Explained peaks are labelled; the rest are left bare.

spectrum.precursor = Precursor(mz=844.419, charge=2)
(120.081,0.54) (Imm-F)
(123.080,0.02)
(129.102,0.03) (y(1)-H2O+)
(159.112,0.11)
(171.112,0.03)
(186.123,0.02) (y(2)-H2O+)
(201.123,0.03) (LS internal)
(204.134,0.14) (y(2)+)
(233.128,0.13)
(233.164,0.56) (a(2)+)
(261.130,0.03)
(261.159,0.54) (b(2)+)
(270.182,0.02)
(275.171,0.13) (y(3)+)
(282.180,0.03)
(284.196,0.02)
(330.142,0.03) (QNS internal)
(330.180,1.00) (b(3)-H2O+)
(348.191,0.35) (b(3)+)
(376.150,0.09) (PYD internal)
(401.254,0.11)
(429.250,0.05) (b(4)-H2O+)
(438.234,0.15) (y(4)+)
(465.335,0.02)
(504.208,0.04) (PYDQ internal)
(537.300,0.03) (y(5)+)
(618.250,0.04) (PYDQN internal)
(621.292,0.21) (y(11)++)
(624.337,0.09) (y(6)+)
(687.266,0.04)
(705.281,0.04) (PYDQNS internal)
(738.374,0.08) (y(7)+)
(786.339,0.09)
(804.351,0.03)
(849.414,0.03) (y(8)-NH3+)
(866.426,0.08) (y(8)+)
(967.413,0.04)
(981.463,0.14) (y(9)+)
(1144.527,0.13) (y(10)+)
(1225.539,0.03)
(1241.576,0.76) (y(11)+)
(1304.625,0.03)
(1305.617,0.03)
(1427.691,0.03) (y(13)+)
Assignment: FLSVPYDQNSVYAGK, probability 99%
PTMs: none
Calculated monoisotopic mass: 1686.8253 Da
Bond coverage: 12 of 14
Stretches of unproven order: F1-L2, G14-K15

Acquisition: Source species: Chlamydomonas reinhardtii. The protease here was trypsin. Instrument used: Orbitrap Fusion.